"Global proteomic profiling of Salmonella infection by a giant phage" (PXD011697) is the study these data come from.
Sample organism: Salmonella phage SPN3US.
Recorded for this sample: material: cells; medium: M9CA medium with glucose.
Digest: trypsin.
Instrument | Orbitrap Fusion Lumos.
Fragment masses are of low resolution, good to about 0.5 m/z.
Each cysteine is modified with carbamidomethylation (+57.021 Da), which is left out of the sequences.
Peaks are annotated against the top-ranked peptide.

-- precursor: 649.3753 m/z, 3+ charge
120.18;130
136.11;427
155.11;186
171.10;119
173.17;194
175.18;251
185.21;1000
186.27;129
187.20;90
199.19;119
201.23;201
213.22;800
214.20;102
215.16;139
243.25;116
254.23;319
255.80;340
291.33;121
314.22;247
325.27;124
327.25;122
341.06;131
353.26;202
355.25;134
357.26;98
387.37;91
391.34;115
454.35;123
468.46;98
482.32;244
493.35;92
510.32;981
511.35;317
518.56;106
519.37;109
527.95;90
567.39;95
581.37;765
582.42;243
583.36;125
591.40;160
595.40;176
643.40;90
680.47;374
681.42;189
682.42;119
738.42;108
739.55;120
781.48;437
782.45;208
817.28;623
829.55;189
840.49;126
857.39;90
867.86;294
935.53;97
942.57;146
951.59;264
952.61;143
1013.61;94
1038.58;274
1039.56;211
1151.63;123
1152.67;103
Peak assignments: y1 (175.18), y4 (510.32), y4++ (255.80), y5 (581.37), y5++ (291.33), y6 (680.47), y7 (781.48), y7++ (391.34), y9 (951.59), y10 (1038.58), y11 (1151.63), y16++ (817.28), y17++ (867.86), b2 (213.22), b3 (314.22), b5 (468.46), b6 (567.39), a2 (185.21), precursor-H2O+++ (643.40), y4 13C (511.35), y5 13C (582.42), y6 13C (681.42), y7 13C (782.45), y9 13C (952.61), y10 13C (1039.56), y11 13C (1152.67)
Possible sequences:
1) LVTPGVVELSGLTVAPTHR: 99%
Precursor error: +2.3 ppm
Cleavages seen: 12 of 18
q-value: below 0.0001
Source protein: Putative GCN5-related N-acetyltransferase (SPN3US_0104, G5DEJ7)
Location: 214-232
Neutral mass: 1945.104 Da